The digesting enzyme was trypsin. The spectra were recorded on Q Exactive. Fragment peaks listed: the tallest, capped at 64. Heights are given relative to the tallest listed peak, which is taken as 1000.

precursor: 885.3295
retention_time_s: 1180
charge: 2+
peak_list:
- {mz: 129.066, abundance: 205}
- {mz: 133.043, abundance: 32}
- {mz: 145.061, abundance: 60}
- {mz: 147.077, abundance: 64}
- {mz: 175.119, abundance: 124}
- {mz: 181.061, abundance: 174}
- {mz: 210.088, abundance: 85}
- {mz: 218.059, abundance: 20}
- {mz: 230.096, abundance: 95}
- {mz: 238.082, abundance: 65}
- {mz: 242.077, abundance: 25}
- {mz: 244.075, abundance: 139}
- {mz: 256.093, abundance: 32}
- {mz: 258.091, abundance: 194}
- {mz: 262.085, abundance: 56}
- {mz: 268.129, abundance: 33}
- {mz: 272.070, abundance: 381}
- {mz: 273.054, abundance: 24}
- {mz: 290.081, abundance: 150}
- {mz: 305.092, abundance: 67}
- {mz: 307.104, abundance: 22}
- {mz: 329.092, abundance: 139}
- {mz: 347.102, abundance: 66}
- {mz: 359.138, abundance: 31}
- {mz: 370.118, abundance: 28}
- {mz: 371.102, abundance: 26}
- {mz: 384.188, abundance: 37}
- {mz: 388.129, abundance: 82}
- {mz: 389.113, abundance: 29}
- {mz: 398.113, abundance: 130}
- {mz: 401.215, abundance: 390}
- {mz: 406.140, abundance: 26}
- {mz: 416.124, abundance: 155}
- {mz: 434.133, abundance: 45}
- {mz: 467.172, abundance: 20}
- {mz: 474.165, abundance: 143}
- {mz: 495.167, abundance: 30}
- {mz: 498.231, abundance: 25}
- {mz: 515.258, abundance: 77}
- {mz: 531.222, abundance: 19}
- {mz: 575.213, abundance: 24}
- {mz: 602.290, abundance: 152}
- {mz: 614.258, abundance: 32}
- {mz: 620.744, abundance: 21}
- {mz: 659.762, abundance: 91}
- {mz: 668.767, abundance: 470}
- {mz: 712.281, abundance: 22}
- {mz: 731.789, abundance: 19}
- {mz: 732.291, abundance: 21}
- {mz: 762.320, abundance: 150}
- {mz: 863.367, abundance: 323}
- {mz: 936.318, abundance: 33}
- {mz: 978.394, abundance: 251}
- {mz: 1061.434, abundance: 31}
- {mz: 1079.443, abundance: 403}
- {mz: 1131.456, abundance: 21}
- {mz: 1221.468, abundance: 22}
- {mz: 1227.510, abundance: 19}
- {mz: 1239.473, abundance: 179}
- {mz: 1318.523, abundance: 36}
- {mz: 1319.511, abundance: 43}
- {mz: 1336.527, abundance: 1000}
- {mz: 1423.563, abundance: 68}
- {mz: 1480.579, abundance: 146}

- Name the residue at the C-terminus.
  Residue: arginine (R).

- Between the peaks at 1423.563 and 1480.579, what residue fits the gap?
  Between the peaks lies a gap of 57.016, matching glycine (G), for which the residue mass is 57.021.

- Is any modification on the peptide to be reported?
  Yes, it bears carbamidomethylation on C2, carbamidomethylation on C6 and carbamidomethylation on C10.

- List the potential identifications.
  EC(+57.02)GSPC(+57.02)TDTC(+57.02)SNPER (99%)

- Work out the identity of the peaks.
  175.119 y1 | 401.215 y3 | 515.258 y4 | 602.290 y5 | 762.320 y6 | 863.367 y7 | 978.394 y8 | 1079.443 y9 | 1239.473 y10 | 1336.527 y11 | 668.767 y11++ | 1423.563 y12 | 712.281 y12++ | 1480.579 y13 | 290.081 b2 | 347.102 b3 | 434.133 b4 | 384.188 y3-NH3 | 498.231 y4-NH3 | 1061.434 y9-H2O | 531.222 y9-H2O++ | 1221.468 y10-H2O | 1318.523 y11-H2O | 1319.511 y11-NH3 | 659.762 y11-H2O++ | 731.789 y13-H2O++ | 272.070 b2-H2O | 329.092 b3-H2O | 416.124 b4-H2O | 262.085 a2 | 406.140 a4 | 145.061 internal-GS | 218.059 internal-C(+57.02)G | 230.096 internal-PC(+57.02)-CO | 258.091 internal-PC(+57.02) | 305.092 internal-C(+57.02)GS | 359.138 internal-PC(+57.02)T | 474.165 internal-PC(+57.02)TD | 575.213 internal-PC(+57.02)TDT | 133.043 imm. C(cam) | 732.291 y13-H2O++ isotope

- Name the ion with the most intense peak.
  Peak at m/z 1336.527, assigned y11: the last 11 residues (PCTDTCSNPER), charge 1+.

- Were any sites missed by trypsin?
  No missed cleavages.

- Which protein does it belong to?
  VWFD domain-containing protein (A0A671WTC0), residues 274 to 288; the same sequence is also encoded elsewhere (other genes: 1).